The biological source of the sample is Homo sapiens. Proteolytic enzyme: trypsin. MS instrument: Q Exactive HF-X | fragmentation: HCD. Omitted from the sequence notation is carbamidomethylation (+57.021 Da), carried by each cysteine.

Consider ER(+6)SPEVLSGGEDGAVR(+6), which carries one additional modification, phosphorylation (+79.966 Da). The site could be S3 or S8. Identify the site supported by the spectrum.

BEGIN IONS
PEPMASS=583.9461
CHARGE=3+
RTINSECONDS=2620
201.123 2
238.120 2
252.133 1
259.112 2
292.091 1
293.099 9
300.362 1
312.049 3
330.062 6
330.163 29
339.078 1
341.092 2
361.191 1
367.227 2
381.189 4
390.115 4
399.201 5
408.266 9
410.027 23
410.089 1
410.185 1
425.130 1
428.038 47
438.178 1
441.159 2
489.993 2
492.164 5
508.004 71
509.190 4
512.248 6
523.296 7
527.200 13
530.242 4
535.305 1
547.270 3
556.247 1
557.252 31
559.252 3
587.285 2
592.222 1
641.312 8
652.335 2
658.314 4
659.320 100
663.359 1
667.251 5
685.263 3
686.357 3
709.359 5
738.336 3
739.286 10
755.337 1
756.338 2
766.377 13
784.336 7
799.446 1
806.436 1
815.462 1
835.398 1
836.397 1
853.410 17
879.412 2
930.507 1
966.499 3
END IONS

b(5) at 685.263, b(6) at 784.336 and y(9) at 853.410 can be explained by S3 but not by S8. Answer: S3 (ER(+6)S(ph)PEVLSGGEDGAVR(+6)).

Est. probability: 99%
Peak assignments: y(4) = 408.266, y(5) = 523.296, y(6) = 652.335, y(7) = 709.359, y(8) = 766.377, y(9) = 853.410, y(10) = 966.499, b(5) = 685.263, b(6) = 784.336, y(9)-H2O = 835.398, y(9)-NH3 = 836.397, b(3)-H3PO4 = 361.191, b(3)-H2O = 441.159, b(5)-H3PO4 = 587.285, b(5)-H2O = 667.251, b(6)-H3PO4 = 686.357, b(7)-H3PO4 = 799.446, b(7)-H2O = 879.412, a(6) = 756.338